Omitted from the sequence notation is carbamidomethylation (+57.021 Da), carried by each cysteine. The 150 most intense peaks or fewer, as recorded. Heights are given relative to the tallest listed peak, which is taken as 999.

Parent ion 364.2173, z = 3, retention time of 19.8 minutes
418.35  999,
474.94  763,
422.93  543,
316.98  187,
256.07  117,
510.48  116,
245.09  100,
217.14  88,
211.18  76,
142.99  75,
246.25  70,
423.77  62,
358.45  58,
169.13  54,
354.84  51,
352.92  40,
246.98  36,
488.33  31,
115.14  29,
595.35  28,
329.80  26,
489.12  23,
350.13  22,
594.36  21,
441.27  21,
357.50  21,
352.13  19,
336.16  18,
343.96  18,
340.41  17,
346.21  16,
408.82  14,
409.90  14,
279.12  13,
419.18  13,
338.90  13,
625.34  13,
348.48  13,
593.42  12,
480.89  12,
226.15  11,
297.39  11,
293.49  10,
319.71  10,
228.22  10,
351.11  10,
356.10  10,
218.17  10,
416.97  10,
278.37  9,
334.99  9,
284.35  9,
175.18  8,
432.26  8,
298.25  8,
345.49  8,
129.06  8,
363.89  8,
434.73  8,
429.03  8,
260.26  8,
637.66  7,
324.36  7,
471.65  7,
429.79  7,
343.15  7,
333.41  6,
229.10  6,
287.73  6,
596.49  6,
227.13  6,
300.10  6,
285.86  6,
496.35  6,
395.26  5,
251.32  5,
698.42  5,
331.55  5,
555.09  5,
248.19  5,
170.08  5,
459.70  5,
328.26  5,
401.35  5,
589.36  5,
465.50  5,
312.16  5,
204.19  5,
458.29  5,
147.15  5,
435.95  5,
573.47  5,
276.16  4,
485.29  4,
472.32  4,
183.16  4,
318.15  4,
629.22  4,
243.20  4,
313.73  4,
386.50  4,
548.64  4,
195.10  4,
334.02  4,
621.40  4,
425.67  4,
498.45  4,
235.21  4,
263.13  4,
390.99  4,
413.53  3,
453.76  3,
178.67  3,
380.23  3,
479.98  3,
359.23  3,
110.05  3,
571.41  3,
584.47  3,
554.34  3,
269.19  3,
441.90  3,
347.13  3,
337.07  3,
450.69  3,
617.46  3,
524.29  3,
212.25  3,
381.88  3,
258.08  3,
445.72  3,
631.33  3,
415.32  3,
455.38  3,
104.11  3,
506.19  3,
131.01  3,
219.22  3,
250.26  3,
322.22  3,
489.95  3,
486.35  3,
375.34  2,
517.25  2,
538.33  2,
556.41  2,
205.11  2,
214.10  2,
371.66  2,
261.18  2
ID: AAIPLALEHR [99%]
Molecular formula: C49H83N15O13
Precursor mass error: +0.5 ppm
Protein: ATP-dependent RNA helicase (Tb10.6k15.3650, Q38AQ5)
Stretches of unproven order: L5-L7, E8-R10
Peak identities: 441.27 = y3+, 246.98 = y6+++, 418.35 = y7++, 474.94 = y8++, 510.48 = y9++, 142.99 = b2+, 256.07 = b3+, 115.14 = a2+, 316.98 = y8+++ or b7-H2O++

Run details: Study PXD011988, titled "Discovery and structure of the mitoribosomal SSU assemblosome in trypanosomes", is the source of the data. Species sampled: Trypanosoma brucei brucei TREU927. Conditions of this sample: strain: TREU927; material: affinity-purified mitoribosomal small subunit assembly intermediate. The protease used was trypsin. Spectrometer: LTQ Orbitrap Elite. Fragments were measured at unit resolution, so match them within 0.5 m/z.